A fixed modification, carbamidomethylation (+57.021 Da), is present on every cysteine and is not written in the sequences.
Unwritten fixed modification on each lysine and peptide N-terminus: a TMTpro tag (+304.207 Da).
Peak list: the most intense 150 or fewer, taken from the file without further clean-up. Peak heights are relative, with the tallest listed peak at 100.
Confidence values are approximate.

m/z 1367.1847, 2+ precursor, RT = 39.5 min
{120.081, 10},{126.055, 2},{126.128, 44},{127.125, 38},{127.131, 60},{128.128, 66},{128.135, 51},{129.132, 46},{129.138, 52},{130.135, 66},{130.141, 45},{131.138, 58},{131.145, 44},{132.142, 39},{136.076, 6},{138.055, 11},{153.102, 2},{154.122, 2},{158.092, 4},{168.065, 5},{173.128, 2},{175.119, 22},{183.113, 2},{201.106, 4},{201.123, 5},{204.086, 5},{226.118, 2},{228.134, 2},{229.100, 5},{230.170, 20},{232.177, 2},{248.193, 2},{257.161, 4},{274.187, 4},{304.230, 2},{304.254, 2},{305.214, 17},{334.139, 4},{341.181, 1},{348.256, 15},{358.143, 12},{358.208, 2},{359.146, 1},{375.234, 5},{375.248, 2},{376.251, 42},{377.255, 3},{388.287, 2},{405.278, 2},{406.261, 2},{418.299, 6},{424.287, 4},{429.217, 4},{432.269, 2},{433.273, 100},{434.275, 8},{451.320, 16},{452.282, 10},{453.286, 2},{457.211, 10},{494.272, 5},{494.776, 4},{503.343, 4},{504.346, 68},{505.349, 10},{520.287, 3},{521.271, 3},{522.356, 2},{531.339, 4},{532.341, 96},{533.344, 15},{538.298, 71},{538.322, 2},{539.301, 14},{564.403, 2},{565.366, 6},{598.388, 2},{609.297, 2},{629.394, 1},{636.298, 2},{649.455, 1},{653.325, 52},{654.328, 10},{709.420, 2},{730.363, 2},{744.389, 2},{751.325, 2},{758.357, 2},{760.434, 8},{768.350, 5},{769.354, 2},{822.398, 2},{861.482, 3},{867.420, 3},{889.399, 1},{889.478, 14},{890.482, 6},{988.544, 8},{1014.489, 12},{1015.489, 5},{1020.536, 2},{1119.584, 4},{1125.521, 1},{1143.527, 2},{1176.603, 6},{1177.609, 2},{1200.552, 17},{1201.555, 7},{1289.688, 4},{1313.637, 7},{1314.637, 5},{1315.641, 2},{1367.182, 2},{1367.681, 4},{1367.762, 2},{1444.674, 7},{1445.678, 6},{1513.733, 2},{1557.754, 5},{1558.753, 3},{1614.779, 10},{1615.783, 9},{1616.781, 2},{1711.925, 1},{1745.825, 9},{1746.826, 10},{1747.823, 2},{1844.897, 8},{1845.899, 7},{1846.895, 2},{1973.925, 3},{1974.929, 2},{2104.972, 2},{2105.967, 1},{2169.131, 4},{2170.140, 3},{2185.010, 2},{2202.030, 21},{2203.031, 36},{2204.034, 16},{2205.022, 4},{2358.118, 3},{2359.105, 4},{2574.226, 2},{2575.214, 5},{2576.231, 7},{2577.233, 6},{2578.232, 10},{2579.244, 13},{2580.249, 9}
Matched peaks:
mz,ion
175.119,y1
274.187,y2
375.234,y3
538.298,y4
653.325,y5
768.350,y6
867.420,y7
1014.489,y8
1143.527,y9
1200.552,y10
1313.637,y11
1444.674,y12
1557.754,y13
1614.779,y14
1745.825,y15
1844.897,y16
1973.925,y17
2104.972,y18
2202.030,y19
2358.118,y21
376.251,b1
433.273,b2
532.341,b3
629.394,b4
760.434,b5
889.478,b6
988.544,b7
1119.584,b8
1176.603,b9
1289.688,b10
158.092,y1-NH3
257.161,y2-NH3
358.208,y3-NH3
520.287,y4-H2O
521.271,y4-NH3
636.298,y5-NH3
751.325,y6-NH3
1125.521,y9-H2O
2185.010,y19-NH3
348.256,a1
405.278,a2
504.346,a3
861.482,a6
1367.182,parent++
173.128,int. TV-CO
183.113,int. TV-H2O
201.106,int. PM-CO
201.123,int. TV
229.100,int. PM
334.139,int. GEF
358.143,int. PME
457.211,int. VPME
120.081,immonium F
136.076,immonium Y
305.214,tag ion
126.128,tag reporter
127.125,tag reporter
127.131,tag reporter
128.128,tag reporter
128.135,tag reporter
129.132,tag reporter
129.138,tag reporter
130.135,tag reporter
130.141,tag reporter
131.138,tag reporter
131.145,tag reporter
132.142,tag reporter
359.146,int. PME 13C
377.255,b1 13C
434.275,b2 13C
505.349,a3 13C
533.344,b3 13C
539.301,y4 13C
654.328,y5 13C
769.354,y6 13C
890.482,b6 13C
1015.489,y8 13C
1177.609,b9 13C
1201.555,y10 13C
1314.637,y11 13C
1315.641,y11 13C2
1367.681,parent++ 13C
1445.678,y12 13C
1558.753,y13 13C
1615.783,y14 13C
1616.781,y14 13C2
1746.826,y15 13C
1747.823,y15 13C2
1845.899,y16 13C
1846.895,y16 13C2
1974.929,y17 13C
2105.967,y18 13C
2203.031,y19 13C
2204.034,y19 13C2
2205.022,y19 13C3
2359.105,y21 13C
Best candidate: AGVPMEVMGLMLGEFVDDYTVR (99%)
Modifications: only the fixed ones
Matched intensity: 88%
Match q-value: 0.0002
Protein match: 26S proteasome non-ATPase regulatory subunit 14 (Psmd14, O35593)
Position in protein: 47-68
Organism: Mus musculus
Order not fixed by the main ion series: none

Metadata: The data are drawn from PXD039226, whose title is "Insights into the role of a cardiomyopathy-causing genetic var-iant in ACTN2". Organism: Mus musculus. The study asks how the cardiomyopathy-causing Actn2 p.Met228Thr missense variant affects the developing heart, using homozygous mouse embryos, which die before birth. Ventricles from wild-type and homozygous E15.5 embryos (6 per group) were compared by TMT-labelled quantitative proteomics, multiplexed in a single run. Experimental condition: strain: C57BL/6J; material: embryonic heart ventricle; time: embryonic day 15.5; multiplexed genotypes: wild type and homozygous Actn2 p.Met228Thr (6 each). The digest was prepared with trypsin. Data acquired on Q Exactive HF.